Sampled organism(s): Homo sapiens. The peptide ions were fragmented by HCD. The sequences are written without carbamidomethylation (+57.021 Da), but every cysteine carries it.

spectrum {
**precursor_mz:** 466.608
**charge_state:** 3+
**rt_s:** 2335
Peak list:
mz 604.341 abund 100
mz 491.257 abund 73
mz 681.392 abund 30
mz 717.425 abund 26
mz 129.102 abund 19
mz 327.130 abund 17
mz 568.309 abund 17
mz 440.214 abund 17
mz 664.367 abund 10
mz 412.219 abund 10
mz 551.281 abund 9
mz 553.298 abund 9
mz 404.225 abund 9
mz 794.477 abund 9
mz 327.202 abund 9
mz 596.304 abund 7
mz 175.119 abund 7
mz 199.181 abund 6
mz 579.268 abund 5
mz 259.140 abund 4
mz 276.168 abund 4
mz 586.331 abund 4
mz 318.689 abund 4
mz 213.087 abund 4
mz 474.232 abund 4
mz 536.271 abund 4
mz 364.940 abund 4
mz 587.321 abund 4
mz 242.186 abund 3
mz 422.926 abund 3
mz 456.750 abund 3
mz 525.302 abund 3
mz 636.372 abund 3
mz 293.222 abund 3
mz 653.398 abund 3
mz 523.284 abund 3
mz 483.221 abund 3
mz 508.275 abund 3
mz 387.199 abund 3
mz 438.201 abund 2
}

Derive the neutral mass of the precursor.
1396.802 Da, which is the difference m/z − 1.00728 multiplied by 3.

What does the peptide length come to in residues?
A total of 12 residues.

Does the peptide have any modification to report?
No reportable modification.

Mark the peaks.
[(175.119, "y1 +R"), (276.168, "y2 +T"), (404.225, "y3 +Q"), (491.257, "y4 +S"), (604.341, "y5 +I"), (717.425, "y6 +L"), (242.186, "b2 +LK"), (568.309, "b5 +PDN"), (681.392, "b6 +I"), (794.477, "b7 +L"), (259.140, "y2-NH3"), (387.199, "y3-NH3"), (474.232, "y4-NH3"), (586.331, "y5-H2O"), (587.321, "y5-NH3"), (551.281, "b5-NH3"), (664.367, "b6-NH3"), (653.398, "a6"), (213.087, "internal-PD"), (327.130, "internal-PDN"), (440.214, "internal-PDNI"), (553.298, "internal-PDNIL")]

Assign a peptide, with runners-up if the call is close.
LKPDNILISQTR, probability 0.98

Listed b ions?
b2, b5, b6 and b7.

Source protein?
Serine/threonine-protein kinase PDIK1L (PDIK1L, Q8N165), residues 165 to 176.

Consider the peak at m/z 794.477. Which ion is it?
m/z 794.477: b7, the first 7 residues (LKPDNIL), charge 1+.

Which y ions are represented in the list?
y1, y2, y3, y4, y5 and y6.